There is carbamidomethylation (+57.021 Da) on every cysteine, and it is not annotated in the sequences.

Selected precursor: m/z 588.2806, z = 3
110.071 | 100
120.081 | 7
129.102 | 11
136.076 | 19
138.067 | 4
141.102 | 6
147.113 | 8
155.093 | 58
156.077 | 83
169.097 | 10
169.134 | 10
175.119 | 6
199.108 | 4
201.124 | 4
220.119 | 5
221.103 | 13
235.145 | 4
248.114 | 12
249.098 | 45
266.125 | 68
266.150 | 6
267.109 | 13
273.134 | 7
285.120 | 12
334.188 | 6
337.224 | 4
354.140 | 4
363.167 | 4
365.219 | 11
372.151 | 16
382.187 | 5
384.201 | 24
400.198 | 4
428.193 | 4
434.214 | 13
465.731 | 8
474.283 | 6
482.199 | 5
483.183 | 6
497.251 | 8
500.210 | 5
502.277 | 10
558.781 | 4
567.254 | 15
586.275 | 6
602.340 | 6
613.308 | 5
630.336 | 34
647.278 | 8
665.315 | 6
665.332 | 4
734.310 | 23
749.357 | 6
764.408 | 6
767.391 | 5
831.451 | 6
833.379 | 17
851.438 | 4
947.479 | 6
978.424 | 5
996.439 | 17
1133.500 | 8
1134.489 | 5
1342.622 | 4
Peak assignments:
110.071 immonium H
156.077 y1
266.125 b2
249.098 b2-NH3
630.336 b6
384.201 b7 2+
734.310 y6
136.076 immonium Y
996.439 y8
833.379 y7
372.151 y3
567.254 y9 2+
267.109 y2-H2O
434.214 b4
248.114 b2-H2O
285.120 y2
365.219 PAPV internal
169.097 PA internal
502.277 PAPVH internal
465.731 b8 2+
647.278 y5
497.251 PVHY internal
1133.500 y9
120.081 immonium F
334.188 PVH internal
602.340 a6
665.315 y11 2+
141.102 PA-CO internal
266.150 PAP internal
483.183 y4-NH3
749.357 y13 2+
767.391 b7
482.199 y4-H2O
500.210 y4
978.424 y8-H2O
613.308 b6-NH3
138.067 y1-H2O
363.167 SFQ internal
400.198 VHY internal
558.781 b10 2+
354.140 y3-H2O
Suggested sequence: HQPAPVHYVSFQSEH
Reliability: firm
Close rivals: n/a
Intensity explained: 78%; Backbone bonds with an ion: 11 of 14; Species: Homo sapiens; Neutral mass: 1761.820 Da

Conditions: Biological source: Homo sapiens. Conditions of this sample: clinical group: histologically normal; time: adult; material: urinary bladder; extract: basic reversed-phase peptide fractionation; method: basic reversed-phase fractionation, LTQ Orbitrap Elite; fraction: 09. The fragments were produced by HCD.